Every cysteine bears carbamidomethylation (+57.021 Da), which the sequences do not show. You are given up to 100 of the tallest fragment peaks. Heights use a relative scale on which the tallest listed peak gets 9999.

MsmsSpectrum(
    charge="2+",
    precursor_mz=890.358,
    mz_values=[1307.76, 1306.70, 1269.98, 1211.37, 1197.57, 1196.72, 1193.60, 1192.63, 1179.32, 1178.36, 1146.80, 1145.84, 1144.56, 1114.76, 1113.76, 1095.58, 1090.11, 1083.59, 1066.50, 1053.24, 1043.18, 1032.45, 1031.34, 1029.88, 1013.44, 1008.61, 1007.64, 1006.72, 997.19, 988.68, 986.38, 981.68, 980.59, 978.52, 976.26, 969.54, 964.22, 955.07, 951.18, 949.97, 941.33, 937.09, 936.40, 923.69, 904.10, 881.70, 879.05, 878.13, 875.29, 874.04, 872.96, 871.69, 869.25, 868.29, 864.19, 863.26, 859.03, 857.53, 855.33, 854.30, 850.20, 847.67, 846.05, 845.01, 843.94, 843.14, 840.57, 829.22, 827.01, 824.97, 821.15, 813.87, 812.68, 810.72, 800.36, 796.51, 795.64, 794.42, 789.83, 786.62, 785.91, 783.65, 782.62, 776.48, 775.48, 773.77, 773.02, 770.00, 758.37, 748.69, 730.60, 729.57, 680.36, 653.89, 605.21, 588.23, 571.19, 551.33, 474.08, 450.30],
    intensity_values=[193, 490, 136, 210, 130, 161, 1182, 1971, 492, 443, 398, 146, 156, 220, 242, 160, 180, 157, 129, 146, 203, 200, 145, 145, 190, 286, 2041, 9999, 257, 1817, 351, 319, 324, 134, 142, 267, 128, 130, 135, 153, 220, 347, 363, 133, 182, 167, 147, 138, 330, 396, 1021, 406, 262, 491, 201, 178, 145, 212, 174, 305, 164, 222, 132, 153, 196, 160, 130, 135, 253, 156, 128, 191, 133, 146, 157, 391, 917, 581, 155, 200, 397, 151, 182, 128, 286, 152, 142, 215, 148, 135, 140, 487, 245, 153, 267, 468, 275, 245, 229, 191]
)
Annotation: 551.33 (y5) | 680.36 (y6 +E) | 794.42 (y7 +N) | 980.59 (y8 +W) | 1192.63 (y10 +PD) | 1306.70 (y11 +N) | 775.48 (y13^2 +NE) | 474.08 (b4) | 588.23 (b5 +N) | 986.38 (b8 +PDW) | 571.19 (b5-NH3) | 1193.60 (y10 iso1) | 1307.76 (y11 iso1)
Candidate peptides:
1) DDNENPDWNETFGAR | 90%
Modifications: none; Theoretical neutral mass: 1778.7132 Da; Species: Chlamydomonas reinhardtii; Observed mass: 1778.701 Da

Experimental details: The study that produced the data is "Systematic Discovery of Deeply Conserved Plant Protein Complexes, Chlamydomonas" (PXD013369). Sample organism: Chlamydomonas reinhardtii. Sample details: run type: fraction series; strain: UTEX 2337 (cell wall-less); material: whole cells; extract: nuclear extract (CelLytic PN kit); method: size exclusion fractionation (BioSep-SEC-s4000), Orbitrap Fusion; fraction: 34. Enzymatic digestion was performed using trypsin. The fragment scans are low resolution (about ±0.5 m/z).